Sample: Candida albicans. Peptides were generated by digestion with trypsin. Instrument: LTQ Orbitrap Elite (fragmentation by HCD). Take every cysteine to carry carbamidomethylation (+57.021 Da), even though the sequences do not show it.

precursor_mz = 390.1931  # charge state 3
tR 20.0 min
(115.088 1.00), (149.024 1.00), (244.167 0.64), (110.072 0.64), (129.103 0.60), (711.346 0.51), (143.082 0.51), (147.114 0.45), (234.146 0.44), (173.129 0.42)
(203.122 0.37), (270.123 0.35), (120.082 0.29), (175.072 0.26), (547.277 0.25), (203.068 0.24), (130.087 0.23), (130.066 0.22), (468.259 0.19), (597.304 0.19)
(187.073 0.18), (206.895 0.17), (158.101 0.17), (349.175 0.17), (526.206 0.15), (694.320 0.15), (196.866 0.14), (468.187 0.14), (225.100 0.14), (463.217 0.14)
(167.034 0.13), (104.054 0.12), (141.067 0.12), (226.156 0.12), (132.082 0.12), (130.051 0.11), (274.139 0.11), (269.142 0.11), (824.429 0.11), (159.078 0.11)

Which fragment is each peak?
- 147.114: y1+
- 244.167: y2+
- 468.259: y4+
- 597.304: y5+
- 711.346: y6+
- 824.429: y7+
- 143.082: b2+
- 129.103: y1-H2O+
- 130.087: y1-NH3+
- 226.156: y2-H2O+
- 694.320: y6-NH3+
- 115.088: a2+
- 159.078: int(AD-CO)
- 175.072: int(DS-CO)
- 187.073: int(AD)
- 203.068: int(DS)
- 225.100: int(SH)
- 468.187: int(NESH)
- 110.072: immonium H

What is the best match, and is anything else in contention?
AADSLNESHPK
Match confidence: 99%
Not ruled out: none

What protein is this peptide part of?
protein disulfide-isomerase (PDI1, A0A1D8PR99), residues 79 to 89.

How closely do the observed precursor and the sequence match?
Referenced to the computed m/z of 390.1913, the error is +4.7 ppm.

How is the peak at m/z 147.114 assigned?
You are looking at y1+ at m/z 147.114, which corresponds to the last residue (K), charge 1+.

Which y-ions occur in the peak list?
y1, y2, y4, y5, y6 and y7.